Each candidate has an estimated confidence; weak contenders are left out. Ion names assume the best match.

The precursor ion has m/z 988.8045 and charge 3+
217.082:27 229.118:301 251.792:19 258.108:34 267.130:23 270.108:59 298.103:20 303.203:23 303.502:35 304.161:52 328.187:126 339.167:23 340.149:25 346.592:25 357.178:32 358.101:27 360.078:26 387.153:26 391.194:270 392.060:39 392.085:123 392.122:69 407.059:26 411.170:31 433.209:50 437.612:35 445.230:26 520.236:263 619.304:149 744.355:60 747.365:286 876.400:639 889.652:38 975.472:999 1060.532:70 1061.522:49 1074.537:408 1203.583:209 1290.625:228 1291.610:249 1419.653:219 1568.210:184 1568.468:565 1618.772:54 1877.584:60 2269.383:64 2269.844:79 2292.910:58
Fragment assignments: 304.161 y2+; 391.194 y3+; 520.236 y4+; 619.304 y5+; 747.365 y6+; 876.400 y7+; 975.472 y8+; 1074.537 y9+; 1203.583 y10+; 1290.625 y11+; 1419.653 y12+; 229.118 b2+; 328.187 b3+; 1060.532 b10+; 744.355 b7-H2O+; 217.082 internal-ES; 258.108 internal-EQ; 339.167 internal-QVE-H2O; 357.178 internal-QVE; 387.153 internal-EADA; 433.209 internal-EVFG
Candidate: VEVFGETLGQVEADAESEVVEQVESER, probability 99%
Chemical formula: C125H198N32O51 | Precursor error: +1.1 ppm | Cleavages seen: 14 of 26 | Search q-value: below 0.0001 | Observed mass: 2963.392 Da

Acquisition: Species of origin: Schistosoma mansoni. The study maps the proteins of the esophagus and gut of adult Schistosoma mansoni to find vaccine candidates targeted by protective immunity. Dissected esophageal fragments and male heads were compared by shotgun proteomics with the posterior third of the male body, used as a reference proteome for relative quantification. The sample: material: esophageal fragment; time: adult, 45 days after mouse infection. Proteins were cut into peptides with trypsin.